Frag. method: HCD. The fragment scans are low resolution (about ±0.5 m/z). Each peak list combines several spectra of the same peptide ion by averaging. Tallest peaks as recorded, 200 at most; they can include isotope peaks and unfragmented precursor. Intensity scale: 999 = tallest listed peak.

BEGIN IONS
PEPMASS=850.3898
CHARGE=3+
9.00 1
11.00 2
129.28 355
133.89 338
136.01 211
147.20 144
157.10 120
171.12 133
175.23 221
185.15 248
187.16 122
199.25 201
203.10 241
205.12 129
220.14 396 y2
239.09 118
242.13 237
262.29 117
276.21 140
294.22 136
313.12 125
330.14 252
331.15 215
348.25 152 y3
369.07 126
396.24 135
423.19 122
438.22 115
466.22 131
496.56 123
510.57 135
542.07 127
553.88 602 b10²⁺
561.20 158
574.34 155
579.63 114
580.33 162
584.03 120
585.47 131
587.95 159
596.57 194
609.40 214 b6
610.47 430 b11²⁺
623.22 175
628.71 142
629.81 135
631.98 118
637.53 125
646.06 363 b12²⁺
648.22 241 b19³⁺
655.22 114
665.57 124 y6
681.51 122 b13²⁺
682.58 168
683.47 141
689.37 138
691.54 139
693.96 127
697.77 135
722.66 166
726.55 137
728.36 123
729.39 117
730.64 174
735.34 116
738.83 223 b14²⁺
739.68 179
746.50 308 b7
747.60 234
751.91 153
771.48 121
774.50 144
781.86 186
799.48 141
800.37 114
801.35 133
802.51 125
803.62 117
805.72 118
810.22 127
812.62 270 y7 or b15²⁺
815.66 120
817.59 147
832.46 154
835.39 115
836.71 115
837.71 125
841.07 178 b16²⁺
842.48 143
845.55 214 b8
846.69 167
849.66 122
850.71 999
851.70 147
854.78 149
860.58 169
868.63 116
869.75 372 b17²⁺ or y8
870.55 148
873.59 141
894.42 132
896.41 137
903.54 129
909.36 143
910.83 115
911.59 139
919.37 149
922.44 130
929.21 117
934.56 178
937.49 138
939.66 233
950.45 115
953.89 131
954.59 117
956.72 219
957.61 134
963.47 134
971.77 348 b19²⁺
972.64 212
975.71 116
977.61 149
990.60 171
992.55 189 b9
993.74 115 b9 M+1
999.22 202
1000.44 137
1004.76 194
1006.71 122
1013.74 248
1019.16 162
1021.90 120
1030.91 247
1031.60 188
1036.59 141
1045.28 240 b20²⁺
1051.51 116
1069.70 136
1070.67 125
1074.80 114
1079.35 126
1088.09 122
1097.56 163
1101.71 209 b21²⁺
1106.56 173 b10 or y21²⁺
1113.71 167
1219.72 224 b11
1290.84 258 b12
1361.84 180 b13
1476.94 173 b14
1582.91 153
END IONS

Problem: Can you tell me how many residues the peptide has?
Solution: It has 24 residues.

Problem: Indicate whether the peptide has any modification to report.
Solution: Yes. To be listed: oxidation on M15 and oxidation on M18.

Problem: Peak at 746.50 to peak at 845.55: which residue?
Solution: Subtraction gives 99.05, which matches the residue mass of valine (V) (99.07).

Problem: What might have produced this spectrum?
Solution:
* VTHGVDHVFNLAADM[Oxidation]GGM[Oxidation]GFIQSN (secure, 99%)